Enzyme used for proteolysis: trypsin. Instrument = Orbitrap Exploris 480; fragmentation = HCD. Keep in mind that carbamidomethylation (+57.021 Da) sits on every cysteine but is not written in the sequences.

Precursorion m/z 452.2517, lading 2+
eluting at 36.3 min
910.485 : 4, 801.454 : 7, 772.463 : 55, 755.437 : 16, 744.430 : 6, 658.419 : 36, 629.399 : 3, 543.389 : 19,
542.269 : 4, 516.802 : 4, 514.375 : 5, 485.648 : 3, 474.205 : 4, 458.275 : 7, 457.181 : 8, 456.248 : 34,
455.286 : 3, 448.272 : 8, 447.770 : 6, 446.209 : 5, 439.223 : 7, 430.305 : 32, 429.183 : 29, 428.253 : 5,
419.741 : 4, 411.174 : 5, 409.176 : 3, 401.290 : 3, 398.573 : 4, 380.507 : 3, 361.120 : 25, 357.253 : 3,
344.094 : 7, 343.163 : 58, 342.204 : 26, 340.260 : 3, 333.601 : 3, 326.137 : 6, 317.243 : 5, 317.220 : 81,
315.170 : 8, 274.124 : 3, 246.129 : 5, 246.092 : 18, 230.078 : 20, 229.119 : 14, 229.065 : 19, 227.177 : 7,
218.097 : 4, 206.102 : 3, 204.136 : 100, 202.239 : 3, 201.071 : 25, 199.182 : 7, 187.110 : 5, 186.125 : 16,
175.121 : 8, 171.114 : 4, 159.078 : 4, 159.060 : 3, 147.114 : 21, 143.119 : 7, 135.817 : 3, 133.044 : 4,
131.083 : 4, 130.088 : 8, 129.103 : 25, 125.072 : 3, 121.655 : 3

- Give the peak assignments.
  {"147.114": "y1 +K", "204.136": "y2 +G", "317.220": "y3 +I", "430.305": "y4 +I", "543.389": "y5 +L", "658.419": "y6 +D", "772.463": "y7 +N", "246.092": "b2 +MN", "361.120": "b3 +D", "474.205": "b4 +L", "129.103": "y1-H2O", "130.088": "y1-NH3", "186.125": "y2-H2O", "187.110": "y2-NH3", "755.437": "y7-NH3", "229.065": "b2-NH3", "344.094": "b3-NH3", "457.181": "b4-NH3", "218.097": "a2", "446.209": "a4", "143.119": "int IG-CO", "171.114": "int IG", "199.182": "int LI-CO", "227.177": "int LI", "229.119": "int DL", "230.078": "int ND", "340.260": "int LII", "342.204": "int DLI", "343.163": "int NDL", "455.286": "int DLII", "456.248": "int NDLI"}

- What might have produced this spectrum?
  MNDLIIGK
How sure: high

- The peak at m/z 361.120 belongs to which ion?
  The identity of the m/z 361.120 peak is b3: the first 3 residues (MND), charge 1+.